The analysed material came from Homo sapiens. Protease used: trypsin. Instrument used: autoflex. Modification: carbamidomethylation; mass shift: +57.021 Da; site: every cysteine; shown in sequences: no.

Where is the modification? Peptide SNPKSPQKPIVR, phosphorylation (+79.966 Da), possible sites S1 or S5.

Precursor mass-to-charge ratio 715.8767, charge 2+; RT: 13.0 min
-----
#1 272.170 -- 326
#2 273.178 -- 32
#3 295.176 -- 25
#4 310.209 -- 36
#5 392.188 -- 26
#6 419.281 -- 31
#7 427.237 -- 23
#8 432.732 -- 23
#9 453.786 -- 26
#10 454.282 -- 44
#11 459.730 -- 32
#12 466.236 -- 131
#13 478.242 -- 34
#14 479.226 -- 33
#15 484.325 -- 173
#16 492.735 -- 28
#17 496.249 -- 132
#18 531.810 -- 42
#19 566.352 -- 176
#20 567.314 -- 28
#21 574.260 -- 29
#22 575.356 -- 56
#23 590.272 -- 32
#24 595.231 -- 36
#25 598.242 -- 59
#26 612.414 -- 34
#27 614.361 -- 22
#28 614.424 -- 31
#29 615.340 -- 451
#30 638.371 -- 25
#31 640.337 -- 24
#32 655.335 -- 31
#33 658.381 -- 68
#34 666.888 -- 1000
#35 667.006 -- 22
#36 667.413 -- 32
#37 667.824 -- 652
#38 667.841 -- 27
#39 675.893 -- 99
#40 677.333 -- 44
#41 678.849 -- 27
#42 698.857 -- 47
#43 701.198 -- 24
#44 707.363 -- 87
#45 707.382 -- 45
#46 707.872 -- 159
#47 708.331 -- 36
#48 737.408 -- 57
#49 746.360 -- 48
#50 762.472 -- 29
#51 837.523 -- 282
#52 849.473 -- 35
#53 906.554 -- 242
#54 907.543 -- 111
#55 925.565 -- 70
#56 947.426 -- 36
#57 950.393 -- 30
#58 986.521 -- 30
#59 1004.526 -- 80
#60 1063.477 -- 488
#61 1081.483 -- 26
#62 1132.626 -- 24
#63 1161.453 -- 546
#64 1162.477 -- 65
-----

Modified at S5: SNPKS(ph)PQKPIVR. With the modification on S5 there is a fit to y10^2 at 615.340, y8 at 1004.526 and y9 at 1132.626; with it on S1 there is not.

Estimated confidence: secure, 99%
Interpreted peaks: 310.209 = internal PIV; 427.237 = b4; 453.786 = y8-H3PO4^2; 484.325 = y4; 496.249 = b5-H3PO4; 566.352 = y10-H3PO4^2; 612.414 = y5; 615.340 = y10^2; 666.888 = prec-H3PO4^2; 707.363 = prec-NH3^2; 746.360 = internal PKS(ph)PQK; 837.523 = y7; 849.473 = b8-H3PO4; 906.554 = y8-H3PO4; 947.426 = b8; 986.521 = y8-H2O; 1004.526 = y8; 1132.626 = y9